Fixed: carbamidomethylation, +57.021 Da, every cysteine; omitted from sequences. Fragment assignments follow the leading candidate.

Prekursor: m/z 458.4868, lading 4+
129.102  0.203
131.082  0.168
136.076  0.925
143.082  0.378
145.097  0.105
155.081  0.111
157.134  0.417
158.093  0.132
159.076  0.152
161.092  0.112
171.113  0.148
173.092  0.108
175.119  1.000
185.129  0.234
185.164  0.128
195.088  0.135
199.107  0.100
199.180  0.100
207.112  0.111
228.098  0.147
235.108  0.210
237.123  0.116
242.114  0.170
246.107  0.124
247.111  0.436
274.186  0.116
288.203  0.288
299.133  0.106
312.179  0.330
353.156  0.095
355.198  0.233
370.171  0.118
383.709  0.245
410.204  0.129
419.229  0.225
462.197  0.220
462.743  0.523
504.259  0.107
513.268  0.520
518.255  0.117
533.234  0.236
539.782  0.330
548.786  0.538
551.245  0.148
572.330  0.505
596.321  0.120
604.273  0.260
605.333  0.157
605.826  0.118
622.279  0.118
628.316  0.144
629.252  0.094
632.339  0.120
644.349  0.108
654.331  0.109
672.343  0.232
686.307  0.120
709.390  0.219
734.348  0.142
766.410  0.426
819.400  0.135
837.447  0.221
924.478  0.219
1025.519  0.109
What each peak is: 175.12 y1; 312.18 y2; 572.33 y4; 709.39 y5; 355.20 y5++; 766.41 y6; 383.71 y6++; 837.45 y7; 419.23 y7++; 924.48 y8; 462.74 y8++; 1025.52 y9; 513.27 y9++; 548.79 y10++; 605.33 y11++; 143.08 b2; 551.25 b6; 622.28 b7; 158.09 y1-NH3; 504.26 y9-H2O++; 539.78 y10-H2O++; 596.32 y11-H2O++; 632.34 y12-NH3++; 370.17 b5-H2O; 533.23 b6-H2O; 604.27 b7-H2O; 131.08 internal-AS-CO; 145.10 internal-AT-CO; 155.08 internal-AT-H2O; 157.13 internal-AL-CO; 159.08 internal-AS; 173.09 internal-AT; 185.13 internal-AL; 195.09 internal-GH; 207.11 internal-YA-CO; 228.10 internal-SGT-H2O; 235.11 internal-YA; 246.11 internal-SGT; 353.16 internal-SAGH; 136.08 Imm-Y
Proposed peptides: {"AASGTYALATSAGHIFHR": "high, 99%"}
Error: +0.4 ppm
Matched intensity: 74%
Backbone bonds with an ion: 12 of 17
Protein match: Peptidase, S8 (Subtilisin) family (MXAN_5970, Q1CZR8)
Residues: 67-84
Organism: Myxococcus xanthus
Observed mass: 1829.918 Da
Order not fixed by the main ion series: S3-Y6, I15-F16

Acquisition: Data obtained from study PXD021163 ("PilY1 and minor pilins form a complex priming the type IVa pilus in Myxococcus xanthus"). The sample under study is from Myxococcus xanthus DK 1622. Experimental condition: strain: DK1622 derivative. The peptides result from digestion with trypsin. Instrument used: Q Exactive.